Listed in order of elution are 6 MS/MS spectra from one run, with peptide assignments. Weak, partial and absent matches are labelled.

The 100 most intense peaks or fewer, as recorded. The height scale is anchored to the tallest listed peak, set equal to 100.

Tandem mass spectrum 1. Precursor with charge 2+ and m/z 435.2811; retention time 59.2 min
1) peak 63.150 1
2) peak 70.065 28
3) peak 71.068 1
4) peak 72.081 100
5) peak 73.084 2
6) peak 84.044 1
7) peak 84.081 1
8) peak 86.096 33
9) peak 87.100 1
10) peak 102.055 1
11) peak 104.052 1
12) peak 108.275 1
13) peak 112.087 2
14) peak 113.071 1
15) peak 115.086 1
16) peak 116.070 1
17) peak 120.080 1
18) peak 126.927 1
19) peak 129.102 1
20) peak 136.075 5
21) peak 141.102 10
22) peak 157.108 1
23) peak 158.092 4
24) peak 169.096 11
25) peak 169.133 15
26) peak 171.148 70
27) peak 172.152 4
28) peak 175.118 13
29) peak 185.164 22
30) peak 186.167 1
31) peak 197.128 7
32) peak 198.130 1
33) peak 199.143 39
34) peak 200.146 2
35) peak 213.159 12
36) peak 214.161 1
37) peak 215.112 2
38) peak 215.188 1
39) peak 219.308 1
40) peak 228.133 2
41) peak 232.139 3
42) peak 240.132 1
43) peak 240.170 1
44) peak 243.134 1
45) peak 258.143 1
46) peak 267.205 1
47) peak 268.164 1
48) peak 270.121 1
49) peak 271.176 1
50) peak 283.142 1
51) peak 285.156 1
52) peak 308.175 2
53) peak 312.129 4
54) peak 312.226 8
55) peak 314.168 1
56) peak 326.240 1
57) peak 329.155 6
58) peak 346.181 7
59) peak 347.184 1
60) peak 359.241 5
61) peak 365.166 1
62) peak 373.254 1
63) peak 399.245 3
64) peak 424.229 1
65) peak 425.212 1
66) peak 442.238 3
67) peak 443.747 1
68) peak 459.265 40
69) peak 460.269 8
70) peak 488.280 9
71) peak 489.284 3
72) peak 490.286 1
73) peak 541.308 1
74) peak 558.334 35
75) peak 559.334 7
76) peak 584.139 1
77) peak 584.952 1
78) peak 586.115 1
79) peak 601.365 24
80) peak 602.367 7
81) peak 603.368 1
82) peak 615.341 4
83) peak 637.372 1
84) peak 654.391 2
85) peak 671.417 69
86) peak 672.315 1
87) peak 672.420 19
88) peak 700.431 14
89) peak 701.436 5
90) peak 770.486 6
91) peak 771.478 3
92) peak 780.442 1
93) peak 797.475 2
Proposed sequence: VVIGKPTR - 0.65
What each peak is: 70.065 (immonium P); 71.068 (immonium P M+1); 72.081 (immonium V); 73.084 (immonium V M+1); 84.081 (immonium K-NH3); 86.096 (immonium L/I); 87.100 (immonium L/I M+1); 112.087 (immonium R-NH3); 157.108 (y1-H2O); 158.092 (y1-NH3); 171.148 (a2); 172.152 (a2 M+1); 175.118 (y1); 185.164 (internal VI-CO); 186.167 (internal VI-CO M+1); 199.143 (b2); 200.146 (b2 M+1); 213.159 (internal VI); 214.161 (internal VI M+1); 240.170 (b5-H2O^2); 312.226 (b3); 541.308 (y5-NH3); 558.334 (y5); 559.334 (y5 M+1); 654.391 (y6-NH3); 671.417 (y6); 672.420 (y6 M+1); 770.486 (y7)
Further peaks fit a co-eluting peptide: APVIEALR, charge 2, m/z 434.77; its peaks: 169.096 (b2); 268.164 (b3); 359.241 (y3); 488.280 (y4); 601.365 (y5); 700.431 (y6)

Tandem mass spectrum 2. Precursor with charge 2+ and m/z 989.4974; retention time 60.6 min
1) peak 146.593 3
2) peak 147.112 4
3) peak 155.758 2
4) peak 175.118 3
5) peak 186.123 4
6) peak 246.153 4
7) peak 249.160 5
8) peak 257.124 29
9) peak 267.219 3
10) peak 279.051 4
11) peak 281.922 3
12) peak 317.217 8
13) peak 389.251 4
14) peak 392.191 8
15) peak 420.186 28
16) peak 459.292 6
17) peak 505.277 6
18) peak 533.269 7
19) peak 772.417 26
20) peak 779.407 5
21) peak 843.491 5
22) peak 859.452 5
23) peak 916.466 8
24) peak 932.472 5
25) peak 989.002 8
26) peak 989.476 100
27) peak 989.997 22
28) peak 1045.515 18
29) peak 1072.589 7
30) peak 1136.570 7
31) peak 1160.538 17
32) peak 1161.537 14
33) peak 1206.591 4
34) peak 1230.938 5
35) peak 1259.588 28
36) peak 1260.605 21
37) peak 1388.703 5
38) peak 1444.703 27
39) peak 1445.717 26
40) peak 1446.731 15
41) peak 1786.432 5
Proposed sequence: unidentified

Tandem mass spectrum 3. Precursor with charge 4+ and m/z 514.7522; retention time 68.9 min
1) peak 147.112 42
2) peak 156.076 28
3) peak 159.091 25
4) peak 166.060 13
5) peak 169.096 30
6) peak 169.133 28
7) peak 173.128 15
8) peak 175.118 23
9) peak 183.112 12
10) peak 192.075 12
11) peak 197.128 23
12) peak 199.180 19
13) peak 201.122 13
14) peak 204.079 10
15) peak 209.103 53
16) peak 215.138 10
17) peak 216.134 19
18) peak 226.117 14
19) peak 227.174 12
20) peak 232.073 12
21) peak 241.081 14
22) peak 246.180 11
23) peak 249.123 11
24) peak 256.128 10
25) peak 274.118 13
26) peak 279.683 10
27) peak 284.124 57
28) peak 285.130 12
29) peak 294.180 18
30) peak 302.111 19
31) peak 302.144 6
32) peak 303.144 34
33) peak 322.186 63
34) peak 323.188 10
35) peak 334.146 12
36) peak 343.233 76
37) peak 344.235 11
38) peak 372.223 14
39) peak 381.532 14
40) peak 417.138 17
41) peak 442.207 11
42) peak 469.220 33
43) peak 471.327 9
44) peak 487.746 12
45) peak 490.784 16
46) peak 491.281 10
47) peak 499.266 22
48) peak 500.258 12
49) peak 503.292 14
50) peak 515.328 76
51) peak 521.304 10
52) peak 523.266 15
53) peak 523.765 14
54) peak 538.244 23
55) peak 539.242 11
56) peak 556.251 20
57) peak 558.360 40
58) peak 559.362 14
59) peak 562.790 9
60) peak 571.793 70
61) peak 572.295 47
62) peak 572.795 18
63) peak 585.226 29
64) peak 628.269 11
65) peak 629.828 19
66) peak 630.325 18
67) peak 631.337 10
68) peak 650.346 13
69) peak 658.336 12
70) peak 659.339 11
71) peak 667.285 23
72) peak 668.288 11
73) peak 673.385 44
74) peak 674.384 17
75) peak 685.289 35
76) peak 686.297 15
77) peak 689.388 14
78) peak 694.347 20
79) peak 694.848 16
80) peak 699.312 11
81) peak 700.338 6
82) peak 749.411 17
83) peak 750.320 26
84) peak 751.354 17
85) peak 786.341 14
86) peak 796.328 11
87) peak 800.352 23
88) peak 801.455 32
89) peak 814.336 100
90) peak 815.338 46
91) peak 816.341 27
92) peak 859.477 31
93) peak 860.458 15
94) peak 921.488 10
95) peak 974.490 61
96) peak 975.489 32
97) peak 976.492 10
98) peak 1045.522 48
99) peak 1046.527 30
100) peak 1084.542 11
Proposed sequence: no confident match

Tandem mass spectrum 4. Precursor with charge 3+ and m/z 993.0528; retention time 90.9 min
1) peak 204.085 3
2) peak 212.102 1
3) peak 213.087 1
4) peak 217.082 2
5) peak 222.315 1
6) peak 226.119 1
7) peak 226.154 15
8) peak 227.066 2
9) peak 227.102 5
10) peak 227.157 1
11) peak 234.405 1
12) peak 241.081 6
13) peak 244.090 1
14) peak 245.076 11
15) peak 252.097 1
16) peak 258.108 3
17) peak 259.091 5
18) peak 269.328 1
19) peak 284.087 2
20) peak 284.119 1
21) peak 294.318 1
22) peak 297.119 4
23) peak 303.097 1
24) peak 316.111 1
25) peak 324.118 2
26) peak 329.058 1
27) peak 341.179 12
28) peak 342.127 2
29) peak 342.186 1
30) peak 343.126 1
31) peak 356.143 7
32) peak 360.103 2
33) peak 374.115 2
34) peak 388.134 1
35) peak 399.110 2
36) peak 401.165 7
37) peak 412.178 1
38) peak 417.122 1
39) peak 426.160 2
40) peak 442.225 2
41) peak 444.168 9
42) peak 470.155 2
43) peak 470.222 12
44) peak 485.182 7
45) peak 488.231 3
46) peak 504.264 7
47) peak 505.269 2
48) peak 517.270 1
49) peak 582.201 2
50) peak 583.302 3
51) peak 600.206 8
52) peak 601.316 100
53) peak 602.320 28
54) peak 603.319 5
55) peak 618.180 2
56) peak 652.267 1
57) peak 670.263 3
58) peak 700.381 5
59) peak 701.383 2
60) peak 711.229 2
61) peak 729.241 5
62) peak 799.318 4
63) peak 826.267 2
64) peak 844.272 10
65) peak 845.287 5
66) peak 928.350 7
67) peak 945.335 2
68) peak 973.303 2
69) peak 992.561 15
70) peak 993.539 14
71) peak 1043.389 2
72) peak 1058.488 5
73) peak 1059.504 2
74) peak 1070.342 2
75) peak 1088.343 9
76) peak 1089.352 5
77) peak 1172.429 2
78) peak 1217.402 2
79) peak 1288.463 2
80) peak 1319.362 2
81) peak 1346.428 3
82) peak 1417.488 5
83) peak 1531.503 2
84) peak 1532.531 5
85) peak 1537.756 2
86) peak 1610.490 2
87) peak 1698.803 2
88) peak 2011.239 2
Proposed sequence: no peptide assigned

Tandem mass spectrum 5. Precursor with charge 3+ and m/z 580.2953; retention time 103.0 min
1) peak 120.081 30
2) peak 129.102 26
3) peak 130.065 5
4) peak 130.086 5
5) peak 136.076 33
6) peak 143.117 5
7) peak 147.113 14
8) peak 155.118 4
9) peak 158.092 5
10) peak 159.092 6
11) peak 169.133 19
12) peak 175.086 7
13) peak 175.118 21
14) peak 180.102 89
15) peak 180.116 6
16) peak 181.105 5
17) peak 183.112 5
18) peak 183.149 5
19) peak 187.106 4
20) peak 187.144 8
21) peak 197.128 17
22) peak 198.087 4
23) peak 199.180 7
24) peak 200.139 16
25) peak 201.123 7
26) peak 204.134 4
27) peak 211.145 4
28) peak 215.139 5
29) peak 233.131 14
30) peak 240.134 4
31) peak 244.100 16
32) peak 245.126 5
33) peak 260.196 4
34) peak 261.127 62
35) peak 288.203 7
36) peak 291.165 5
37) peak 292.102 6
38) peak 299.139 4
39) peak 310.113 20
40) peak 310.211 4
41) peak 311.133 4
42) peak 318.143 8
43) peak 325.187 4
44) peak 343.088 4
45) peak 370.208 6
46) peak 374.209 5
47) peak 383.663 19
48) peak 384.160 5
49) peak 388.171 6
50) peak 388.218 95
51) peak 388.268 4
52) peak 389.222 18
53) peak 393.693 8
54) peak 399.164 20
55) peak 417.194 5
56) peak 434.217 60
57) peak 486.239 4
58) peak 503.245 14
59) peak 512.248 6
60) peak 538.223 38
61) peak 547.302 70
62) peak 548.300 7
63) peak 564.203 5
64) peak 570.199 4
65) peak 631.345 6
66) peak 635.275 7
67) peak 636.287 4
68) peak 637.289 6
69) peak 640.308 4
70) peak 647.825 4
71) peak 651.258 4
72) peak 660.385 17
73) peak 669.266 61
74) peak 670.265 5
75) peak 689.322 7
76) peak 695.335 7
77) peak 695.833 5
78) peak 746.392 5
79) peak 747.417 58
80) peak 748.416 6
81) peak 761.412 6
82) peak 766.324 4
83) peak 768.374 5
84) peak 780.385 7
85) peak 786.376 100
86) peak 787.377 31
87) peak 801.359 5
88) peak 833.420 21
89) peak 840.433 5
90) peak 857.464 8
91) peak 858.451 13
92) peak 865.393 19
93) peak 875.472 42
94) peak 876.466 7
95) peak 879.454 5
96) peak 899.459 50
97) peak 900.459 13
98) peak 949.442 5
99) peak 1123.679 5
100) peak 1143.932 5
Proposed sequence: none found

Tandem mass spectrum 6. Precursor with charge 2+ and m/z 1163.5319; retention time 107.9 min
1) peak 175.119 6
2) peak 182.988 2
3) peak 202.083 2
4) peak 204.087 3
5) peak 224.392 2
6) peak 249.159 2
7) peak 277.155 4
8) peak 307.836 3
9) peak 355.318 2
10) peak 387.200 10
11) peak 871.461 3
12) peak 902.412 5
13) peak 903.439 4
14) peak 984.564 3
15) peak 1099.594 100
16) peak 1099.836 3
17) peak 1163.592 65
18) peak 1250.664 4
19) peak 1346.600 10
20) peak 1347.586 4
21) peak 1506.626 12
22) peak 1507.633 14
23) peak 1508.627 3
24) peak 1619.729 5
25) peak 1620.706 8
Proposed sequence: unidentified

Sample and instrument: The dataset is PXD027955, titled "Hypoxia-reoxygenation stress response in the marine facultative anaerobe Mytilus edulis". The sample was taken from Mytilus edulis. Recorded for this sample: material: digestive gland mitochondria; extract: phosphoprotein enrichment; treatment: hypoxia-reoxygenation (10 min anoxia, 15 min reoxygenation). Proteolysis was carried out with trypsin. Instrument used: Q Exactive.